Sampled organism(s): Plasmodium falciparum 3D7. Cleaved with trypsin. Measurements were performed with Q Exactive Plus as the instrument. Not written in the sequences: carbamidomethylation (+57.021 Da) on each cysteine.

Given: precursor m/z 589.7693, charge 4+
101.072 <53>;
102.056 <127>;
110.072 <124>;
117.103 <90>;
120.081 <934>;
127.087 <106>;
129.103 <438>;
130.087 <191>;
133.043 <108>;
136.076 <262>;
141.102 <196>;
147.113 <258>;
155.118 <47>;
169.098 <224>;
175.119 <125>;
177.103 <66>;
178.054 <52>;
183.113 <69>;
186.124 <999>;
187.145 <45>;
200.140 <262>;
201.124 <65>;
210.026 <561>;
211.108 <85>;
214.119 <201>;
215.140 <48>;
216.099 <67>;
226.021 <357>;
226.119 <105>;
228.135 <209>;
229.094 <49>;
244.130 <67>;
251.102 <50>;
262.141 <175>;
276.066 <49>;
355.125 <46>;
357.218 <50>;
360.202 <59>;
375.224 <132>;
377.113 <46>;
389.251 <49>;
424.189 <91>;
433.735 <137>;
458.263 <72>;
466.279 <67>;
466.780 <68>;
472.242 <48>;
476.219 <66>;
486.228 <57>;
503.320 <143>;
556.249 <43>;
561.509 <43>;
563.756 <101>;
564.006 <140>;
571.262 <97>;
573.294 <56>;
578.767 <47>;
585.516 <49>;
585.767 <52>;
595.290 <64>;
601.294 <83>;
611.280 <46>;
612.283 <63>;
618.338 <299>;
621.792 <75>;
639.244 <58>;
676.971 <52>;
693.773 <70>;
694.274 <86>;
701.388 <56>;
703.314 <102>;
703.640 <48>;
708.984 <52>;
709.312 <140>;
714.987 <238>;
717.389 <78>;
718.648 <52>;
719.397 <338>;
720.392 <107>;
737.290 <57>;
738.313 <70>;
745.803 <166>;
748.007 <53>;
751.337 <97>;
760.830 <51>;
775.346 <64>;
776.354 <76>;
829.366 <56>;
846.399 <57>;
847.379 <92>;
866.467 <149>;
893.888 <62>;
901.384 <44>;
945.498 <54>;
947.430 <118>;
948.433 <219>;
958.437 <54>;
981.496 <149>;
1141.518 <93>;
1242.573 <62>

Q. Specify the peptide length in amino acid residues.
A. Its length is 19 residues.

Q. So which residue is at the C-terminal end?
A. Lysine [K].

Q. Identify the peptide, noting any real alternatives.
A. NVNNKEHDYTCDFTDKLDK (secure, 99%)

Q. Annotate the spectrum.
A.
- 186.124: a2
- 120.081: imm(F)
- 129.103: y1-H2O
- 719.397: y6
- 618.338: y5
- 136.076: imm(Y)
- 147.113: y1
- 714.987: y17(3+)
- 214.119: b2
- 130.087: y1-NH3
- 262.141: y2
- 745.803: b12(2+)
- 866.467: y7
- 981.496: y8
- 503.320: y4
- 433.735: y7(2+)
- 375.224: y3
- 102.056: imm(E)
- 110.072: imm(H)
- 133.043: imm(C(cam))
- 703.314: y11(2+)
- 571.262: y9(2+)
- 1141.518: y9
- 424.189: b4-H2O
- 621.792: y10(2+)
- 458.263: internal-TDKL
- 244.130: y2-H2O
- 476.219: b8(2+)
- 1242.573: y10
- 893.888: y14(2+)
- 360.202: y6(2+)
- 737.290: b12-NH3(2+)
- 829.366: y13(2+)
- 701.388: y6-H2O
- 748.007: y18(3+)
- 585.767: parent-NH3(4+) isotope
- 676.971: y16(3+)
- 760.830: y12(2+)
- 357.218: y3-H2O
- 276.066: internal-CD
- 229.094: internal-NN
- 585.516: parent-NH3(4+)
- 472.242: internal-DKLD
- 377.113: internal-TCD

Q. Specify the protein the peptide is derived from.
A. Gametocyte surface protein P230 (PFS230, P68874), residues 912 to 930.

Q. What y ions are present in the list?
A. y1, y2, y3, y4, y5, y6, y7, y8, y9, y10, y11, y12, y13, y14, y16, y17 and y18.

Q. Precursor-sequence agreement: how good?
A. m/z (calc) = 589.7682; error = +1.8 ppm.

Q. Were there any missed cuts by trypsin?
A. Uncut after K5 and K16; total 2.